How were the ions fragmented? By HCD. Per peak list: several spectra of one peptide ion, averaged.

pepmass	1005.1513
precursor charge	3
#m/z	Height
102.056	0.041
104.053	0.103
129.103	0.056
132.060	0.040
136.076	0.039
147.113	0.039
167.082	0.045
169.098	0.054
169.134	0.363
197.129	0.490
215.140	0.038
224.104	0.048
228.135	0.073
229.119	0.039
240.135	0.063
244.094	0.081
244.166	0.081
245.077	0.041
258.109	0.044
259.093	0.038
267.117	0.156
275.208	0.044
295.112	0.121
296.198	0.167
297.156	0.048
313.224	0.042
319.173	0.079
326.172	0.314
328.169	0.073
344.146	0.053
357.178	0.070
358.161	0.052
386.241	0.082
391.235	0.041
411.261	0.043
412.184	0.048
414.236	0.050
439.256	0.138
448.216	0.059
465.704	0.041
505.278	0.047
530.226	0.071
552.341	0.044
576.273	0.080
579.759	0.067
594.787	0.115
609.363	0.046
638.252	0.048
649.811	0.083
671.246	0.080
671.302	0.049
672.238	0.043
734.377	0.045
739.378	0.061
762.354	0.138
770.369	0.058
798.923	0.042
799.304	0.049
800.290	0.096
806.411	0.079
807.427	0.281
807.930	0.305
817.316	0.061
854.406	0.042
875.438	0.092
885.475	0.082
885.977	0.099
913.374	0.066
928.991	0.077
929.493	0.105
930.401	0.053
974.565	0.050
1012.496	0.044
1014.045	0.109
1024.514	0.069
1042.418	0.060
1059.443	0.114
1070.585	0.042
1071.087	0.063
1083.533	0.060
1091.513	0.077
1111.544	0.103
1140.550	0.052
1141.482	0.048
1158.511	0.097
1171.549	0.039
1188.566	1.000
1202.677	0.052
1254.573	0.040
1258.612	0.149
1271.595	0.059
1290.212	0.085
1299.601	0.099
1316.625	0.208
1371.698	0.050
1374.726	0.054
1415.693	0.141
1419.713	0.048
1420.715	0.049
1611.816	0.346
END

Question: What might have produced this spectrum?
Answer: EEMNNAGAIEVLMPVVQPSELWQESGR
Reliability: high

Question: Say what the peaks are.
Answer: a1 (102.056), immonium M (104.053), b2 (259.093), int PVV (296.198), y3 (319.173), int MPV (328.169), y4 (448.216), y5 (576.273), y10++ (594.787), y11-H2O++ (649.811), b6-H2O (671.246), y6 (762.354), b8-H2O (799.304), b8-NH3 (800.290), y14++ (806.411), b8 (817.316), y7 (875.438), b9-NH3 (913.374), b9 (930.401), b10-NH3 (1042.418), b10 (1059.443), y9 (1091.513), b11-NH3 (1141.482), b11 (1158.511), y10-NH3 (1171.549), y10 (1188.566), b12-NH3 (1254.573), b12 (1271.595), y11-NH3 (1299.601), y11 (1316.625), y12 (1415.693), y14 (1611.816)

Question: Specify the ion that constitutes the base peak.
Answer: The peak at m/z 1188.566 is y10: the last 10 residues (PSELWQESGR), charge 1+.